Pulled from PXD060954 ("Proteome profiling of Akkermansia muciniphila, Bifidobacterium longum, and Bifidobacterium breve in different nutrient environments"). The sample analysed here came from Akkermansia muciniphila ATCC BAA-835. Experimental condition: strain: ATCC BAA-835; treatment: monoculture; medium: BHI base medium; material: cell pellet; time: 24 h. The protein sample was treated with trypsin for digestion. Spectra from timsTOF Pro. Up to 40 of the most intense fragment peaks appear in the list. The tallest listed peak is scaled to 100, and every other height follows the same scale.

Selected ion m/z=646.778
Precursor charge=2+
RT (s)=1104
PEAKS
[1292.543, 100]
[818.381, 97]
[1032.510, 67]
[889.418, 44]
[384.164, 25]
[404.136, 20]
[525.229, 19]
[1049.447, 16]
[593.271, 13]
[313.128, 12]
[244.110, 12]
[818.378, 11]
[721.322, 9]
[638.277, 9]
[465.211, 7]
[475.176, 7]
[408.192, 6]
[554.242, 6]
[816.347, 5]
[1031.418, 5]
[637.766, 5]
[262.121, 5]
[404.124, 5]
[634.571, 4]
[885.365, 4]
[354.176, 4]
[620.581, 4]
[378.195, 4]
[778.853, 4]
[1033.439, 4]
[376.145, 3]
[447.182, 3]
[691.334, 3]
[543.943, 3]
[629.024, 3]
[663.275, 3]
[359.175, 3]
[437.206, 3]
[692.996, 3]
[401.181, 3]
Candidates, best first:
#1 GWC[Carbamidomethyl]APQQGTC[Carbamidomethyl]K (99%)
Formula: C53H81N17O17S2
Share of listed intensity explained: 66%
Bonds covered: 7 of 10
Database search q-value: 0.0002
Protein's organism: Akkermansia muciniphila
Peptide ends: one end was not made by the enzyme
Peak annotations: 1292.543 (p), 818.381 (y7), 889.418 (y8), 404.136 (b3), 525.229 (y9^2), 1049.447 (y9), 593.271 (y5), 244.110 (b2), 721.322 (y6), 465.211 (y4), 475.176 (b4), 408.192 (y3), 637.766 (p-H2O^2), 885.365 (b8), 354.176 (internal-PQQ), 376.145 (a3), 447.182 (a4), 401.181 (y7-NH3^2)